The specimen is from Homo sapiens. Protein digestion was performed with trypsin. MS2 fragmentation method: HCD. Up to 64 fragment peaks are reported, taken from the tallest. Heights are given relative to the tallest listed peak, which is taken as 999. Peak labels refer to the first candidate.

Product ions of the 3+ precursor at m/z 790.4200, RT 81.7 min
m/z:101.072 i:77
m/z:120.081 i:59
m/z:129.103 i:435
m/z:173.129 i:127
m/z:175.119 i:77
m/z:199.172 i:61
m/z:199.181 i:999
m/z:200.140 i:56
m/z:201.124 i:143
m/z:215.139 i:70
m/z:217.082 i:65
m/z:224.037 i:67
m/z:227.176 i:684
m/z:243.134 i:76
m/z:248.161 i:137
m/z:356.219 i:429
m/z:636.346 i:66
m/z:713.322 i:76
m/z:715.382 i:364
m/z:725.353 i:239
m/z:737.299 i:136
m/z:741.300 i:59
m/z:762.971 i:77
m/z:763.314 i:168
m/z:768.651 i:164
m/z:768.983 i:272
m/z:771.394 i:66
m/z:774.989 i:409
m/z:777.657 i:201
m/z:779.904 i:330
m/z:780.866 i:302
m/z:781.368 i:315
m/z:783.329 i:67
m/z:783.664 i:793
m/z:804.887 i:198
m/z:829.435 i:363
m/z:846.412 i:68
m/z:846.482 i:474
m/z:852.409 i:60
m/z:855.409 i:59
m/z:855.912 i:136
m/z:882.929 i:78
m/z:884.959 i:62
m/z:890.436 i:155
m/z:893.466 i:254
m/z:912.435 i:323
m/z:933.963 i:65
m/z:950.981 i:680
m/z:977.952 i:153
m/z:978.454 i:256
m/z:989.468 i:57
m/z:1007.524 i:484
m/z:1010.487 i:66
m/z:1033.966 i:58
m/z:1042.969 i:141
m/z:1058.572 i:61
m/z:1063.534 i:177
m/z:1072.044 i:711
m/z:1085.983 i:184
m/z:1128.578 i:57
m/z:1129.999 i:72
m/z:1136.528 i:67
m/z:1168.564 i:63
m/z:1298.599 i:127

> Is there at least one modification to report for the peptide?
No modifications to list.

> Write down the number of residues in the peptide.
Peptide length = 22 residues.

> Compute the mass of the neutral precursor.
By the relation M = (m/z − 1.00728) × 3, M is 2368.238 Da.

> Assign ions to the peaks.
immonium Q 101.07
immonium F 120.08
y1-18 129.10
a2 199.18
y2-18 200.14
y2-17 201.12
int. LE-28 215.14
b2 227.18
int. LE 243.13
b3 356.22
y12^2 636.35
y14^2 715.38
y15-17^2 771.39
y15^2 779.90
y16^2 829.44
y8 846.48
y17-17^2 884.96
y17^2 893.47
y18^2 950.98
y19^2 1007.52
y10 1058.57
y20-17^2 1063.53
y20^2 1072.04
y21^2 1128.58

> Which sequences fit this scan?
1. LLELDQVEGTGRPDPQAGFKAK (prob. 0.99)

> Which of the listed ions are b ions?
b2 and b3.

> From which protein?
Docking protein 3 (DOK3, Q7L591), residues 456 to 477.

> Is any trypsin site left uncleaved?
Yes, 1: after K20.

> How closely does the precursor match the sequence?
The m/z should be 790.4202 in theory, so the error is -0.2 ppm.